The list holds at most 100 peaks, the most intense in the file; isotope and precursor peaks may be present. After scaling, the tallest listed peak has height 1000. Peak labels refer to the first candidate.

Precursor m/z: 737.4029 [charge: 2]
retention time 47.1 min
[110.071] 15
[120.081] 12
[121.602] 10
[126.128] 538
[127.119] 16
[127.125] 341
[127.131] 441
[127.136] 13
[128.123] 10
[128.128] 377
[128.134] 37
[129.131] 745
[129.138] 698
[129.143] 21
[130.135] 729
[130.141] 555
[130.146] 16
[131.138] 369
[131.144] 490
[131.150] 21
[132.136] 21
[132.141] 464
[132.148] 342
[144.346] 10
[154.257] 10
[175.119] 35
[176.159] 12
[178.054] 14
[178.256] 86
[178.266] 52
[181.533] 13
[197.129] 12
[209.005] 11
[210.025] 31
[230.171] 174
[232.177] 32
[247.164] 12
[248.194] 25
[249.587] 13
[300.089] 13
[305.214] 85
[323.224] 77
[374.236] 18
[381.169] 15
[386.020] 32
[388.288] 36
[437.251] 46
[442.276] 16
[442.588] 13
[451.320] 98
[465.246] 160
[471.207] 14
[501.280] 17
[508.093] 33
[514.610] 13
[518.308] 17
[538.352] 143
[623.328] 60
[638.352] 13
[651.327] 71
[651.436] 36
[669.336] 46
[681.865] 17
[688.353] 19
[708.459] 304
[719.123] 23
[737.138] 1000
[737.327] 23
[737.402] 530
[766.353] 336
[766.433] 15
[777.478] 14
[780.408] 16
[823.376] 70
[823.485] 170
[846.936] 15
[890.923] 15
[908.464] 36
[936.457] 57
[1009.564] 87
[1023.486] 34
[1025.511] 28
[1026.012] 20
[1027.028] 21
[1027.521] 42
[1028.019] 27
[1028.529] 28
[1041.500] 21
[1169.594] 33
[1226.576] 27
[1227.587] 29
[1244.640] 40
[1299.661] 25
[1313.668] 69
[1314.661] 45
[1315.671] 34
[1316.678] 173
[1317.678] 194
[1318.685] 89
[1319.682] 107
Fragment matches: 451.32 [y1 +K(+304.21)], 538.35 [y2 +S], 651.44 [y3 +I], 708.46 [y4 +G], 823.49 [y5 +N(+0.98)], 1009.56 [y6 +W], 465.25 [b1 +(+304.21)-C(+57.02)], 651.33 [b2 +W], 766.35 [b3 +N(+0.98)], 823.38 [b4 +G], 936.46 [b5 +I], 1023.49 [b6 +S], 437.25 [a1], 623.33 [a2], 908.46 [a5], 737.40 [p 2+], 305.21 [whole tag], 126.13 [reporter], 127.12 [reporter], 127.13 [reporter], 127.13 [reporter], 127.14 [reporter], 128.12 [reporter], 128.13 [reporter], 128.13 [reporter], 129.13 [reporter], 129.14 [reporter], 129.14 [reporter], 130.14 [reporter], 130.14 [reporter], 130.15 [reporter], 131.14 [reporter], 131.14 [reporter], 131.15 [reporter], 132.14 [reporter], 132.14 [reporter], 132.15 [reporter]
Peptide candidates:
  (+304.21)-C(+57.02)WN(+0.98)GISK(+304.21) [0.99]
Modified residues: a TMTpro tag on the N-terminus, carbamidomethylation on C1, deamidation on N3 and a TMTpro tag on K7; Theoretical neutral mass: 1472.7943 Da; Mass error: -2.1 ppm; Intensity explained: 73%; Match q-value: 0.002; Protein match: Glypican-1 (Gpc1, Q9QZF2); Taxon: Mus musculus

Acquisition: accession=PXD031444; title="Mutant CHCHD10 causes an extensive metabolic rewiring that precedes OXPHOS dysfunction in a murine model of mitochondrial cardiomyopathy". The biological source of the sample is Mus musculus. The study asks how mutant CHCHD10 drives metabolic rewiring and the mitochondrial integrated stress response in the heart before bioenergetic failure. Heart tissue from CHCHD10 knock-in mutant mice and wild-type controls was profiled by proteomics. The sample: material: heart. Proteins were subjected to digestion with trypsin. Acquired on Orbitrap Fusion Lumos with HCD.